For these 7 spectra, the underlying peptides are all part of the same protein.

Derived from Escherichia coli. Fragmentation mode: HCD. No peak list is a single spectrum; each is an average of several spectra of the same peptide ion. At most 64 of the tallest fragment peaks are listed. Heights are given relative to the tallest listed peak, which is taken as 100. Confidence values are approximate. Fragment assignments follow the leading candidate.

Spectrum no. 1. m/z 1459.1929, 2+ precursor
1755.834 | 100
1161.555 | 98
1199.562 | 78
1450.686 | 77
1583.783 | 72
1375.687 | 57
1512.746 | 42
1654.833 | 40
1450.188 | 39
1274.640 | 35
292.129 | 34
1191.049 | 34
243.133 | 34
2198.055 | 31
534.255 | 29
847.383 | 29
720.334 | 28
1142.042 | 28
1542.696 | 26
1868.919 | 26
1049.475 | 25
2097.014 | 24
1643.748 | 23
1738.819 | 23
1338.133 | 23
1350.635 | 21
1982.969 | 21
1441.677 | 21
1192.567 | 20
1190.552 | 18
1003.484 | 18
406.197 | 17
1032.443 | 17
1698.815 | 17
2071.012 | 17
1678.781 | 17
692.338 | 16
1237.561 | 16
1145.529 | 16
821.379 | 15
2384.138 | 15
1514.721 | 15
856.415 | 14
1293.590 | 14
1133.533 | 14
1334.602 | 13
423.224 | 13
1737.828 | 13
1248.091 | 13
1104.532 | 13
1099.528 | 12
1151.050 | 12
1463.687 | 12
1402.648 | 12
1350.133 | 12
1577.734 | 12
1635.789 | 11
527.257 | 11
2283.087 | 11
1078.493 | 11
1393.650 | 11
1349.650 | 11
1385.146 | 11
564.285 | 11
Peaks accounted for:
b2: 243.133
internal YQ: 292.129
b3: 406.197
b4: 534.255
a5: 692.338
b5: 720.334
b6: 821.379
y8: 847.383
y9: 1003.484
b8-NH3: 1032.443
b8: 1049.475
y21^2: 1099.528
y10: 1104.532
b20-NH3^2: 1133.533
b20^2: 1142.042
b9-NH3: 1145.529
y11: 1161.555
b21-H2O^2: 1190.552
b21-NH3^2: 1191.049
y22^2: 1192.567
b21^2: 1199.562
y23-NH3^2: 1248.091
y12: 1274.640
b23^2: 1293.590
b11: 1334.602
y24^2: 1338.133
b24^2: 1350.133
b24^2 13C: 1350.635
y13: 1375.687
b25-NH3^2: 1385.146
b25^2: 1393.650
y25^2: 1402.648
prec-H2O^2: 1450.188
prec-NH3^2: 1450.686
y14: 1512.746
a13: 1514.721
b13: 1542.696
y15: 1583.783
b14: 1643.748
y16: 1698.815
y17-H2O: 1737.828
b15-H2O: 1738.819
y17: 1755.834
y18: 1868.919
y19: 1982.969
b18: 2071.012
y20: 2097.014
y21: 2198.055
b20: 2283.087
y22: 2384.138
Sequences that fit:
1) LEYQWTNNIGDAHTIGTRPDN(deam)GMLSL | near certain

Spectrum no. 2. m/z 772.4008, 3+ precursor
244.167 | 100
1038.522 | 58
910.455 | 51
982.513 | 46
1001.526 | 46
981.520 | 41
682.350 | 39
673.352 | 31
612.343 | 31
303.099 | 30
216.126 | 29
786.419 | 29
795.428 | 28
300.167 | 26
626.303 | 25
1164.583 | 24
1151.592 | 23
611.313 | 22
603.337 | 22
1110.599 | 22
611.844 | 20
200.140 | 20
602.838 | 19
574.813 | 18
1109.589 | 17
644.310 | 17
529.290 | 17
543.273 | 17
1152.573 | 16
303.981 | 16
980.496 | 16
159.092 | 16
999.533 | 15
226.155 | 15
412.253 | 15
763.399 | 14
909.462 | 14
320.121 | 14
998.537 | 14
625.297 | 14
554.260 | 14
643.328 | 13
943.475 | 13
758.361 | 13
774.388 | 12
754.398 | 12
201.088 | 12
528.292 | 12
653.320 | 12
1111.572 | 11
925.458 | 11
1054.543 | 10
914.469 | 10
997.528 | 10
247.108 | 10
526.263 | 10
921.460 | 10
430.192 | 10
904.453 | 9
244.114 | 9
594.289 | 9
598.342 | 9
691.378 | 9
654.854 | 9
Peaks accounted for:
b2: 226.155
y2: 244.167
internal SNLD: 430.192
internal PEGQAA: 554.260
b6-NH3: 594.289
b6: 611.313
y6: 673.352
b7: 682.350
y7: 786.419
b8: 795.428
b9: 910.455
y8: 914.469
y17-H2O^2: 943.475
y9: 1001.526
b10: 1038.522
b11: 1151.592
y10: 1164.583
Sequences that fit:
1) KPEGQAALDQLYSQLSNLDPK | near certain

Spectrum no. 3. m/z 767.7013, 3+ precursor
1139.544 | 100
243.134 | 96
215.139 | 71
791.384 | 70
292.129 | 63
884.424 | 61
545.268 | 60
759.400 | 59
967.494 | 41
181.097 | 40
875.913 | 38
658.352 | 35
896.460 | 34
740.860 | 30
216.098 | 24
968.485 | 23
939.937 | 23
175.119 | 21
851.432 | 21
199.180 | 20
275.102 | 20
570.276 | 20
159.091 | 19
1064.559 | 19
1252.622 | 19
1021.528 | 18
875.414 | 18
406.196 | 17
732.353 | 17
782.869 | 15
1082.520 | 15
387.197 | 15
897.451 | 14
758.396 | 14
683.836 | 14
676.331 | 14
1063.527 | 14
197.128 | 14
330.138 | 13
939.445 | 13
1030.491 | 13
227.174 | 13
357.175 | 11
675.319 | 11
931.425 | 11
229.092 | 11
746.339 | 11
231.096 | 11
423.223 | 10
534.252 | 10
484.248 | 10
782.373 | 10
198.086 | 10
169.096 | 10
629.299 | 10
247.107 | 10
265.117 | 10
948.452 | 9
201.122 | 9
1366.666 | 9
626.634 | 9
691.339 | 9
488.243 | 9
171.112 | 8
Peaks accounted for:
immonium W: 159.091
internal IG: 171.112
internal TN-H2O: 198.086
a2: 215.139
internal TN: 216.098
internal NN: 229.092
y2: 231.096
b2: 243.134
internal YQ: 292.129
internal TNN: 330.138
internal IGDA: 357.175
y3: 387.197
b3: 406.196
y9^2: 484.248
y4: 488.243
b4: 534.252
y5: 545.268
y11^2: 570.276
y6: 658.352
y13-NH3^2: 675.319
y13^2: 683.836
y14-NH3^2: 732.353
y14^2: 740.860
y7: 759.400
y15-H2O^2: 782.373
y15-NH3^2: 782.869
y15^2: 791.384
y16-H2O^2: 875.414
y16-NH3^2: 875.913
y16^2: 884.424
y8: 896.460
y8 13C: 897.451
y17-H2O^2: 939.445
y17-NH3^2: 939.937
y17^2: 948.452
y9: 967.494
y9 13C: 968.485
y10: 1082.520
y11: 1139.544
y12: 1252.622
y13: 1366.666
Sequences that fit:
1) LEYQWTNNIGDAHTIGTRPD | near certain

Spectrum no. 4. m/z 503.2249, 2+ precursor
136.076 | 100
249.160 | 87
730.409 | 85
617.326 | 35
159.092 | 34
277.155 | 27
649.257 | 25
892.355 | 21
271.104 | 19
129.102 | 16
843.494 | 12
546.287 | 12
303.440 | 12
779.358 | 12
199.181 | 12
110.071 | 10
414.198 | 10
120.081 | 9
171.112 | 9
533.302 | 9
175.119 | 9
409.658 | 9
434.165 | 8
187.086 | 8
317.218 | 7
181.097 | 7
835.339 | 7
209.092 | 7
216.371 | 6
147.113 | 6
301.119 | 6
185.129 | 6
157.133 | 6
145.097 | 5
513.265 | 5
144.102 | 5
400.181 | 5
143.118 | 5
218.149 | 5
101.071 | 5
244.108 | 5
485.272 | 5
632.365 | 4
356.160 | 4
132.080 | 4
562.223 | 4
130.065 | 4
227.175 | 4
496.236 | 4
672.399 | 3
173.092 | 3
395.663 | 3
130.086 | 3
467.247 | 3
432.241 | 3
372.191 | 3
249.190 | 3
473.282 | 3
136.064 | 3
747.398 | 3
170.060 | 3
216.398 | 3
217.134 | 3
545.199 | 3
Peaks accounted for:
immonium Q: 101.071
immonium H: 110.071
immonium Y: 136.076
a2: 143.118
immonium W: 159.092
b2: 171.112
y2: 271.104
y6-NH3^2: 409.658
y3: 434.165
y4-NH3: 545.199
y4: 562.223
y5: 649.257
y6: 835.339
y7: 892.355
Sequences that fit:
1) LGWSQYHD | near certain

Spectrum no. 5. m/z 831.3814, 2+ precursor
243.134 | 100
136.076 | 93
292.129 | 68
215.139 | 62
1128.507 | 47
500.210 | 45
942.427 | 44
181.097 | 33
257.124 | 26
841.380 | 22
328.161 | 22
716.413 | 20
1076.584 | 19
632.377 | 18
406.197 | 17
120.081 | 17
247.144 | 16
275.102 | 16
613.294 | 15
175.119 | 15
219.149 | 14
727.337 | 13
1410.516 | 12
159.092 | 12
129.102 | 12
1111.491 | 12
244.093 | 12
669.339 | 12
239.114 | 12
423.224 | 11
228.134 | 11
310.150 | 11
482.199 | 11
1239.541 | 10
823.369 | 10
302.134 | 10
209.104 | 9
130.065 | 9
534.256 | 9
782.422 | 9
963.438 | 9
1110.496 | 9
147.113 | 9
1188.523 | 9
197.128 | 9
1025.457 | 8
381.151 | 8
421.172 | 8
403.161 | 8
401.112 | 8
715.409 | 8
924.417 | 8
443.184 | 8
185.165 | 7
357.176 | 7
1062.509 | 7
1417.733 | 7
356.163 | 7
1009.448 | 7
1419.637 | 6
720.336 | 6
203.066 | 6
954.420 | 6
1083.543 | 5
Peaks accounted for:
immonium Y: 136.076
immonium W: 159.092
internal AH: 209.104
a2: 215.139
internal NI: 228.134
y2-H2O: 239.114
b2: 243.134
internal GDA: 244.093
y2: 257.124
internal YQ: 292.129
y3-H2O: 310.150
y3: 328.161
internal IGDA: 357.176
internal GDAH: 381.151
internal EYQ-H2O: 403.161
b3: 406.197
internal EYQ: 421.172
y4: 443.184
y5-H2O: 482.199
y5: 500.210
b4: 534.256
y6: 613.294
b5: 720.336
y7: 727.337
y8-H2O: 823.369
y8: 841.380
y9-H2O: 924.417
y9: 942.427
y10-H2O: 1110.496
y10-H2O 13C: 1111.491
y10: 1128.507
y11-NH3: 1239.541
y12: 1419.637
Sequences that fit:
1) LEYQWTNNIGDAHT | near certain

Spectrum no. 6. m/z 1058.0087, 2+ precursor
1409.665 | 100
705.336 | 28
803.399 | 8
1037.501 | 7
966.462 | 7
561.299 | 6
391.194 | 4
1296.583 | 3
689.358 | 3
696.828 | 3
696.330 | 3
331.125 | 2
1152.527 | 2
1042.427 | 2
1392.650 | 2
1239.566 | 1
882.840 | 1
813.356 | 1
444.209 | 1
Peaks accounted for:
internal GSDA: 331.125
y3: 391.194
y5: 561.299
y6: 689.358
y13-H2O^2: 696.330
y13-NH3^2: 696.828
y13^2: 705.336
y7: 803.399
y8: 966.462
y9: 1037.501
y10: 1152.527
y11: 1239.566
y12: 1296.583
y13-NH3: 1392.650
y13: 1409.665
Sequences that fit:
1) LGYTDRIGSDAYNQGLSER | near certain

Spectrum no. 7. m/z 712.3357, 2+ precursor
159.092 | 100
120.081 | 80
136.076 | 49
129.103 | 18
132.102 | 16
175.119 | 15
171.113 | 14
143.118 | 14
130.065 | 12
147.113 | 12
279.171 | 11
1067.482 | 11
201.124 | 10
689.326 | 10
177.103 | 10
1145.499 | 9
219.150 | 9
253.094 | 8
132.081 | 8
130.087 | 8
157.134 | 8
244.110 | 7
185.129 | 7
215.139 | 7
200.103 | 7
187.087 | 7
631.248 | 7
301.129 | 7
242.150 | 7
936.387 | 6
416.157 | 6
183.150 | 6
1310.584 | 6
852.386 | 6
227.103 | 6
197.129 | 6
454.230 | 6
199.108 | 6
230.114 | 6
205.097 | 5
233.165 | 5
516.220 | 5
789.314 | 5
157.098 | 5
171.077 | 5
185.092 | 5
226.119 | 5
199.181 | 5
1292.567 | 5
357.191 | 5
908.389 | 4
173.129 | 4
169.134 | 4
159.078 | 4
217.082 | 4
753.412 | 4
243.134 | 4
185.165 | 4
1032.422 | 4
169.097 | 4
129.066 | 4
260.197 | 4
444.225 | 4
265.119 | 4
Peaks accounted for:
immonium F: 120.081
y1: 132.102
immonium Y: 136.076
a2: 143.118
internal TG: 159.078
immonium W: 159.092
b2: 171.113
internal GF-CO: 177.103
internal GF: 205.097
internal DT: 217.082
internal GW: 244.110
internal HD: 253.094
y2: 279.171
internal YH: 301.129
b3: 357.191
internal YHD: 416.157
b4: 444.225
internal SQYH: 516.220
y6: 689.326
y7: 852.386
y9: 1067.482
b10: 1145.499
b11: 1292.567
y11: 1310.584
Sequences that fit:
1) LGWSQYHDTGFI | near certain

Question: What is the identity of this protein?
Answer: Outer membrane protein A (ompA, P0A910).

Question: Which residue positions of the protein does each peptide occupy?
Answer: LGWSQYHD (34-41), LGWSQYHDTGFI (34-45), LEYQWTNNIGDAHT (160-173), LEYQWTNNIGDAHTIGTRPD (160-179), LEYQWTNNIGDAHTIGTRPDNGMLSL (160-185), KPEGQAALDQLYSQLSNLDPK (231-251), LGYTDRIGSDAYNQGLSER (258-276).

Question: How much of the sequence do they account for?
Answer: 78 of 346 residues, which is 23%.